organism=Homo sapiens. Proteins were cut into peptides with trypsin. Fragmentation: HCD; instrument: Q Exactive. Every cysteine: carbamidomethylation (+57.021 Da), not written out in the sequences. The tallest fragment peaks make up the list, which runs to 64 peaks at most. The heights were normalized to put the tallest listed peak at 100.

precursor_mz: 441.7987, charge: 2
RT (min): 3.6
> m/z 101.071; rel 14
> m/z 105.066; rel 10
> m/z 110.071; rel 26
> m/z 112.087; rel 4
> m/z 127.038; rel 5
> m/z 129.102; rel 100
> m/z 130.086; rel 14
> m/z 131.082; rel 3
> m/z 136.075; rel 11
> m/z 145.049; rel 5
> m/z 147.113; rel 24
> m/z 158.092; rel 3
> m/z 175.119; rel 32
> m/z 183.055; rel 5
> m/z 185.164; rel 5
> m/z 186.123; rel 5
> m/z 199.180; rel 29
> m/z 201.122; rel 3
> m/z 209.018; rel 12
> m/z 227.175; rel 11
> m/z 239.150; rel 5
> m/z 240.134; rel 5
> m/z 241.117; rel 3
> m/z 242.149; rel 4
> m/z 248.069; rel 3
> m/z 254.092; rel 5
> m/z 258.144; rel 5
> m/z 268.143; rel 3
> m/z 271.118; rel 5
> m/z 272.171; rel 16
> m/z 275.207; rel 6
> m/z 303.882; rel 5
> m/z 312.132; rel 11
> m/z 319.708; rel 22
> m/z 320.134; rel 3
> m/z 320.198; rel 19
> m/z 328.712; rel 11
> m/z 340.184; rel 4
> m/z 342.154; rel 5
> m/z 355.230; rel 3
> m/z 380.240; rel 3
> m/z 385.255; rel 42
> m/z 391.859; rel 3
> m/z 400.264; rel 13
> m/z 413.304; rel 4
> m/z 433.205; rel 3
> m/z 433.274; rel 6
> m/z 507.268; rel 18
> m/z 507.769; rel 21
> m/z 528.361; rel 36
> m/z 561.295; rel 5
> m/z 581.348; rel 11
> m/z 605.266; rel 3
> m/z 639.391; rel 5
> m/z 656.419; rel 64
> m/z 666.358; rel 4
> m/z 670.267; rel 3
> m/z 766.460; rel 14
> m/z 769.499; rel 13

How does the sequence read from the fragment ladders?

The precursor at m/z 441.7987, charge 2+, has a neutral mass of 881.583 Da.

Take water plus a proton (19.018) as the start and read the y series from the C-terminus:
y1 175.119: +156.101 = R
y2 272.171: +97.052 = P
y3 400.264: +128.093 = K
y4 528.361: +128.097 = K
y5 656.419: +128.058 = Q
y6 769.499: +113.080 = L/I
From the final y ion to the full peptide (MH+): 113.09 = L/I

In the b series, reading runs from the N-terminus and begins at a proton (1.007):
b2 227.175: +226.168 = possibly L/I + L/I
b3 355.230: +128.055 = Q

The matching peptide is ILQKKPR; 881.581 Da is its calculated mass. The steps do not tell L from I, so the letters chosen there are not shown by the ladders.

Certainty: 99%
Interpreted peaks: 101.071 (imm(Q)), 112.087 (imm(R-NH3)), 158.092 (y1-NH3), 175.119 (y1), 199.180 (a2), 227.175 (b2), 242.149 (internal LQ), 272.171 (y2), 320.198 (y5-NH3++), 328.712 (y5++), 355.230 (b3), 385.255 (y6++), 400.264 (y3), 528.361 (y4), 639.391 (y5-NH3), 656.419 (y5), 769.499 (y6)